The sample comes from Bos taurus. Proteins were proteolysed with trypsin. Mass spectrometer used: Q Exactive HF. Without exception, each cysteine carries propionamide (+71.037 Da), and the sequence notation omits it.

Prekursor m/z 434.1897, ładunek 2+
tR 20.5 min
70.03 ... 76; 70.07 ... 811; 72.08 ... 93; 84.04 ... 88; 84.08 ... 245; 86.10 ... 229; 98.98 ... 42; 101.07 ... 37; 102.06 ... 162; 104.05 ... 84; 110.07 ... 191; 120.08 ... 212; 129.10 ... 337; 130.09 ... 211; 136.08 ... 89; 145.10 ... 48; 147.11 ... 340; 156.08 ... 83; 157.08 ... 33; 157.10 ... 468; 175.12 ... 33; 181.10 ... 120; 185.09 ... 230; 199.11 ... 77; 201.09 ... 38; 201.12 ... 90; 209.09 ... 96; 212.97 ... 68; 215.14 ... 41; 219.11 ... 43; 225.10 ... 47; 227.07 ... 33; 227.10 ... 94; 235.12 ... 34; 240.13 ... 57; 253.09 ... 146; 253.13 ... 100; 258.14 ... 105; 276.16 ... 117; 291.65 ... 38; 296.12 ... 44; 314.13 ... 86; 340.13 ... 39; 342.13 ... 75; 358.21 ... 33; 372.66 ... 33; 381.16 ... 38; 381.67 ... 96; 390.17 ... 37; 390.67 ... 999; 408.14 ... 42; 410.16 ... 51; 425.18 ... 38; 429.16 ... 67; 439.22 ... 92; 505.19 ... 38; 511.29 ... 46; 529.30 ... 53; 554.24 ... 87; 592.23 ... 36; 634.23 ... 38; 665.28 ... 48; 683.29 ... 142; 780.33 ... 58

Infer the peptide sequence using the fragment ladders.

The 2+ precursor ion, m/z 434.1897, has neutral mass 866.365 Da.

y ions: C-terminus first, starting mass water plus a proton (19.018):
y1 147.11: +128.09 = K
y2 276.16: +129.05 = E
y3 439.22: +163.06 = Y
y4 554.24: +115.02 = D
y5 683.29: +129.05 = E
y6 780.33: +97.04 = P
Delta (MH+ - last y): 87.04 = S

b-ion ladder, read starting at the N-terminus, from a single proton (1.007):
b2 185.09: +184.08 = a gap (could be P + S, in either order)
b3 314.13: +129.04 = E
b4 429.16: +115.03 = D
b5 592.23: +163.07 = Y
The last b ion falls 257.13 short of MH+ minus water, which corresponds to a gap (could be A + W, or E + K, or R + T, in either order)

SPEDYEK, calculated mass 866.366 Da, is the peptide that was matched.

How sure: 99%
Peak annotations: 390.67 y6++; 70.07 P immonium; 157.10 a2; 147.11 y1; 129.10 y1-H2O; 84.08 K-NH3 immonium; 185.09 b2; 130.09 y1-NH3; 102.06 E immonium; 683.29 y5; 276.16 y2; 258.14 y2-H2O; 209.09 int. PE-H2O; 381.67 y6-H2O++; 227.10 int. PE; 439.22 y3; 136.08 Y immonium; 84.04 E-H2O immonium; 554.24 y4; 314.13 b3; 199.11 int. PE-CO; 342.13 int. PED; 429.16 b4; 780.33 y6; 665.28 y5-H2O; 296.12 b3-H2O; 408.14 int. EDY; 505.19 int. PEDY; 425.18 prec-H2O++; 634.23 int. PEDYE; 592.23 b5